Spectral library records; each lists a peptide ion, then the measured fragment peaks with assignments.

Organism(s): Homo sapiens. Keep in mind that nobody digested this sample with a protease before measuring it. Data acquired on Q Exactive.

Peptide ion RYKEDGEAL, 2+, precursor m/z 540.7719
84.045: 21 imm E-H2O,
84.081: 100 imm K-NH3,
86.097: 35 imm L/I,
87.055: 4,
88.040: 4 imm D,
101.071: 5,
101.108: 3 imm K,
102.055: 14 imm E,
110.071: 44,
115.087: 10,
120.081: 10,
127.087: 4,
129.066: 3,
129.102: 85,
132.102: 22 y1,
136.076: 5 imm Y,
141.066: 2,
141.102: 3,
143.118: 4,
149.023: 4,
155.081: 4,
157.108: 3,
157.133: 4,
159.077: 3,
165.113: 3,
166.061: 4,
169.097: 2,
171.113: 2,
173.055: 3,
173.092: 2,
181.097: 2,
183.149: 2,
186.122: 3,
187.071: 7,
195.088: 2,
195.113: 3,
199.108: 1,
200.140: 3,
201.086: 4,
203.138: 16 y2,
205.097: 2,
207.124: 3,
211.118: 3,
212.103: 2,
222.124: 1,
223.166: 8,
226.118: 2,
226.155: 3,
227.065: 1,
230.149: 1,
235.119: 8,
237.134: 1,
240.135: 3,
257.196: 2,
258.108: 3 int GEA,
301.058: 1,
302.098: 2 int EDG,
320.172: 6 b2,
337.198: 5,
346.671: 4 b5 2+,
388.684: 2,
423.272: 2,
448.267: 5 b3,
452.711: 3,
464.602: 3,
464.934: 2,
465.275: 2,
530.310: 1,
531.757: 1 prec-H2O 2+,
559.296: 3 b4-H2O,
560.317: 1,
577.306: 4 b4,
586.350: 1,
603.353: 1,
605.108: 1,
620.354: 2,
628.373: 1,
646.302: 2,
647.346: 1,
692.334: 11 b5,
696.400: 4,
718.350: 3,
731.349: 2 b6-H2O,
749.362: 6 b6,
750.356: 1,
767.431: 2,
850.401: 17 a7,
860.391: 4 b7-H2O,
876.405: 2,
878.395: 23 b7,
903.411: 7,
921.440: 17 a8,
931.421: 7 b8-H2O,
949.434: 13 b8,
1034.250: 2,
1037.602: 1,
1080.536: 9 prec,
1254.736: 6,
1374.779: 2,
1490.852: 3
Conf.: confident, 99%

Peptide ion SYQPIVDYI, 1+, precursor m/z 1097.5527
84.045: 31 imm Q-NH3,
84.081: 14,
86.097: 38 imm L/I,
91.055: 1,
101.071: 86 imm Q,
102.056: 2,
104.053: 2,
105.034: 1,
110.072: 5,
115.087: 3,
120.081: 10,
129.066: 2,
129.102: 17,
136.076: 34 imm Y,
141.102: 2,
167.082: 1,
169.097: 2,
169.134: 1,
181.097: 3,
183.149: 83,
185.092: 1,
185.165: 5,
187.108: 2,
197.128: 2,
205.098: 1,
208.108: 5,
209.092: 5,
211.144: 100,
213.160: 3,
215.103: 4,
223.108: 47 a2,
226.119: 12,
226.152: 2,
228.171: 2,
240.134: 1,
251.103: 29 b2,
261.123: 1,
265.118: 2,
268.129: 5,
276.134: 2,
279.097: 6,
280.166: 2,
282.217: 4,
292.129: 12,
293.197: 1,
294.181: 8,
295.165: 14 y2,
298.176: 3,
305.150: 1,
310.213: 32 int PIV,
313.152: 2,
319.165: 1,
320.124: 1,
321.192: 2,
322.176: 6,
326.172: 2,
328.188: 8 int IVD,
332.160: 2,
339.202: 12 int QPI,
348.119: 2,
361.150: 4,
363.166: 1,
366.130: 1,
376.150: 4,
378.166: 7 int VDY,
379.161: 23 b3,
379.232: 5,
393.249: 6,
397.245: 3,
399.166: 3,
400.147: 2,
407.230: 1,
417.176: 4,
420.261: 3,
421.244: 5,
425.239: 64 int PIVD,
431.190: 2,
433.205: 2,
443.228: 3,
445.243: 2,
447.230: 3,
448.221: 1 a4,
458.200: 2 b4-H2O,
461.240: 3,
476.214: 10 b4,
489.233: 4,
491.250: 2 y4-H2O,
509.260: 2 y4,
535.287: 5,
536.272: 3,
542.298: 2,
543.286: 1,
560.308: 14,
571.288: 2 b5-H2O,
588.303: 10 int PIVDY,
670.359: 1 b6-H2O,
688.367: 2 b6,
701.387: 2 y6-H2O,
719.396: 9 y6,
829.441: 4 y7-H2O
Conf.: confident, 99%

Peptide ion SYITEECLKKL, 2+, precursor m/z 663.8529
98.060: 3,
101.071: 4,
110.071: 22,
115.087: 4,
120.080: 24,
126.055: 2,
127.086: 3,
129.102: 69,
132.102: 3 y1,
136.076: 27 imm Y,
140.037: 3,
155.081: 3,
159.091: 4,
178.086: 4,
183.149: 2,
187.143: 5 int IT-CO,
195.113: 2,
197.128: 4 int IT-H2O,
199.107: 1,
203.102: 6 int TE-CO,
207.098: 3,
212.102: 2,
213.086: 2 int TE-H2O,
215.138: 7 int IT,
217.133: 3,
223.107: 100 a2,
223.166: 2,
225.134: 2,
226.118: 2,
226.154: 2,
227.101: 2,
231.097: 5 int TE,
233.058: 2 int EC,
233.164: 1,
240.134: 3,
241.081: 1 int EE-H2O,
242.186: 7 y2-H2O,
243.168: 1 y2-NH3,
249.158: 4 int YI-CO,
251.101: 47 b2,
257.196: 8 int KK,
258.144: 1,
259.092: 1 int EE,
259.122: 3,
260.196: 11 y2,
277.117: 2,
277.153: 1 int YI,
285.227: 2,
326.170: 1,
344.090: 2 int EEC-H2O,
345.194: 1 int CLK,
346.140: 1 int ECL,
360.139: 5 int TEE,
362.101: 3 int EEC,
364.186: 4 b3,
369.178: 2,
370.281: 1 y3-H2O,
387.201: 1,
388.291: 8 y3,
405.210: 1,
406.159: 1,
429.176: 2,
445.136: 1,
447.223: 1 b4-H2O,
463.147: 9 int TEEC,
465.232: 1 b4,
475.184: 1 int EECL,
501.375: 2 y4,
548.237: 4,
558.220: 3,
576.232: 8,
602.331: 1,
604.381: 2 y5,
671.309: 1,
689.322: 2,
715.412: 1 y6-H2O,
731.377: 2,
733.428: 4 y6,
743.375: 1,
789.404: 1,
814.417: 2,
817.413: 1,
832.422: 8,
844.451: 2 y7-H2O,
850.425: 2,
862.465: 6 y7,
945.503: 6 y8-H2O,
963.511: 28 y8,
1076.601: 9 y9,
1077.590: 4
Conf.: confident, 99%

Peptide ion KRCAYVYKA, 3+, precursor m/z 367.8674
84.081: 58 imm K-NH3,
86.097: 8,
90.055: 11 y1,
110.072: 3,
119.049: 3,
129.102: 100,
130.086: 2,
134.592: 1 b2-NH3 2+,
136.076: 97 imm Y,
147.113: 3,
149.023: 1,
172.098: 3,
183.023: 3,
185.103: 2,
186.096: 2 b3-NH3 2+,
193.007: 2,
201.123: 4 y2-NH3,
211.018: 7,
218.149: 23 y2,
221.614: 3 b4-NH3 2+,
229.027: 2,
235.142: 6,
236.996: 5,
239.084: 1,
247.143: 3,
249.068: 3,
255.008: 5,
263.136: 3,
267.079: 33,
268.176: 4 b2-NH3,
275.137: 1,
283.073: 1,
285.090: 10,
292.164: 15,
310.174: 2,
311.070: 21,
311.658: 2 b5 2+,
356.515: 2,
371.185: 4 b3-NH3,
381.212: 14 y3,
414.224: 19,
431.251: 1 a4,
442.221: 21 b4-NH3,
459.244: 3 b4,
480.277: 4 y4,
577.288: 23,
594.310: 30,
605.287: 19 b5-NH3,
607.279: 1,
622.311: 7 b5,
676.352: 3,
693.376: 24,
704.344: 5 b6-NH3,
721.370: 5 b6
Conf.: confident, 99%

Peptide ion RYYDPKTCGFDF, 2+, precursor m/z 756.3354
104.052: 2,
110.071: 24,
115.087: 4,
120.081: 36 imm F,
127.087: 3,
129.066: 2,
129.102: 38,
136.076: 19 imm Y,
140.037: 5,
141.102: 2,
143.118: 2,
147.076: 2,
155.081: 3,
157.108: 4,
159.092: 3,
166.086: 9 y1,
167.118: 2,
177.069: 2 int TC-CO,
177.102: 4 int GF-CO,
183.149: 2,
187.053: 2 int TC-H2O,
193.097: 2,
200.139: 2,
205.064: 3 int TC,
205.097: 3 int GF,
223.167: 3,
226.121: 2,
226.155: 12 int PK,
228.134: 3,
235.106: 5,
237.122: 3,
240.134: 1,
244.074: 2 int TCG-H2O,
246.075: 1,
259.122: 2,
262.086: 2 int TCG,
263.102: 5 y2-H2O,
265.118: 3,
265.166: 1,
275.151: 2,
277.117: 2,
281.113: 8 y2,
283.144: 1,
292.121: 1,
308.106: 2 int CGF,
309.192: 1 int PKT-H2O,
320.124: 3 int GFD,
320.172: 1 b2,
327.166: 1,
327.204: 2 int PKT,
371.242: 3,
381.158: 3,
409.153: 1 int TCGF,
423.133: 3 int CGFD,
455.241: 2 a3,
483.235: 3 b3,
487.234: 1 int PKTCG,
500.261: 2,
509.250: 2,
514.238: 1 b8 2+,
524.180: 3,
526.277: 8,
548.287: 2,
581.234: 11 b4-NH3,
598.262: 100 b4,
606.306: 3,
615.290: 1,
634.298: 4 int PKTCGF,
643.284: 11,
673.797: 2 b11 2+,
695.311: 3 b5,
710.415: 1,
712.340: 14,
728.369: 4,
731.321: 1,
749.324: 5,
750.337: 1,
767.340: 1,
804.462: 1,
823.412: 9 b6,
862.421: 3,
880.431: 2,
888.439: 2,
896.410: 2 y8-H2O,
906.447: 1 b7-H2O,
908.490: 2,
914.405: 9 y8,
924.464: 3 b7,
932.445: 1,
1027.470: 2 b8,
1039.450: 1,
1084.502: 1 b9,
1203.556: 6 a10,
1231.569: 2 b10,
1364.585: 2
Conf.: confident, 99%